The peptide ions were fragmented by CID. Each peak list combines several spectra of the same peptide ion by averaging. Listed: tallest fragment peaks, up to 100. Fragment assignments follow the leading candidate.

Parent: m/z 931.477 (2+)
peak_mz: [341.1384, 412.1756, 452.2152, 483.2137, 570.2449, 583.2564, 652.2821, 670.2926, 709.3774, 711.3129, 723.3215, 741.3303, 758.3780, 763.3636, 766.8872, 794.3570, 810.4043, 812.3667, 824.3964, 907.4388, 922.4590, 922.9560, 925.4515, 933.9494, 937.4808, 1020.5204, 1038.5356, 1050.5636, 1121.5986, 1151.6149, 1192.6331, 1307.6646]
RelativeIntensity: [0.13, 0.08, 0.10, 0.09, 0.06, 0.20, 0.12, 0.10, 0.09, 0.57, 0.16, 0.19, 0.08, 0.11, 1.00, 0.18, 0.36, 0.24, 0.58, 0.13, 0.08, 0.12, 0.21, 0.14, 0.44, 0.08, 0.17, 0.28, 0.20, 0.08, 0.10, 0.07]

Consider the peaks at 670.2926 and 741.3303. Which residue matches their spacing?
Taking the difference yields 71.0377, in agreement with alanine (A), residue mass 71.0371.

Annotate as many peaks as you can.
452.2152 y3 +NYR, 583.2564 y4 +M, 711.3129 y5 +Q, 824.3964 y6 +I, 937.4808 y7 +L, 1050.5636 y8 +L, 1121.5986 y9 +A, 1192.6331 y10 +A, 1307.6646 y11 +D, 766.8872 y13 2+ +PQ, 810.4043 y14 2+ +S, 670.2926 b6, 741.3303 b7 +A, 812.3667 b8 +A, 925.4515 b9 +L, 1038.5356 b10 +L, 1151.6149 b11 +I, 758.3780 y13-NH3 2+, 652.2821 b6-H2O, 723.3215 b7-H2O, 794.3570 b8-H2O, 907.4388 b9-H2O, 1020.5204 b10-H2O, 922.4590 precursor-H2O 2+, 922.9560 precursor-NH3 2+, 341.1384 int(PQD), 412.1756 int(PQDA), 483.2137 int(PQDAA)

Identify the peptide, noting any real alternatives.
ELSPQDAALLIQMNYR (almost certain, 99%)

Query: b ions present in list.
b6, b7, b8, b9, b10 and b11.